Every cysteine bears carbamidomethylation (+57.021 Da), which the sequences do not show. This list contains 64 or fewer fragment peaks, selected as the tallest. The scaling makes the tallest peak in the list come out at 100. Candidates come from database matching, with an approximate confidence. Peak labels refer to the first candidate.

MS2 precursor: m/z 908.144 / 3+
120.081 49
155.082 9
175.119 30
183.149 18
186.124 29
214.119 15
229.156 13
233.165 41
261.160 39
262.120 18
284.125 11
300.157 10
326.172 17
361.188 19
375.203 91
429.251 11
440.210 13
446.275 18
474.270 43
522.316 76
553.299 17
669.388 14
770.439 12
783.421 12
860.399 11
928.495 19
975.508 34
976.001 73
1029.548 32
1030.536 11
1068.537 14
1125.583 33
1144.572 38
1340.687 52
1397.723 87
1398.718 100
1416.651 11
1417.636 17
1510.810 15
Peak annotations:
175.12	y1
522.32	y4
669.39	y5
770.44	y6
928.50	y8
1029.55	y9
1144.57	y10
1340.69	y12
1397.72	y13
1510.81	y14
975.51	y18²⁺
1068.54	y20²⁺
261.16	b2
375.20	b3
474.27	b4
233.17	a2
446.28	a4
155.08	int(GP)
186.12	int(NV-CO)
214.12	int(NV)
262.12	int(FN)
284.13	int(GEP)
300.16	int(LGE)
326.17	int(PID)
361.19	int(FNV)
553.30	int(PIDNL)
120.08	Imm-F
976.00	y18²⁺+i
1398.72	y13+i
Candidate sequences:
* IFNVLGEPIDNLGPVDTSATFPIHR (0.99)
Modified residues: none
Bonds covered: 15 of 24
Source protein: ATP synthase subunit beta, chloroplastic (atpB, Q6L392)
Measured neutral mass: 2721.410 Da
Order not shown by the fragments: I1-F2, G6-E7, P8-N11, P14-V15, S18-A19, P22-H24

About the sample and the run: Enzyme used for proteolysis: trypsin. Which instrument? Q Exactive.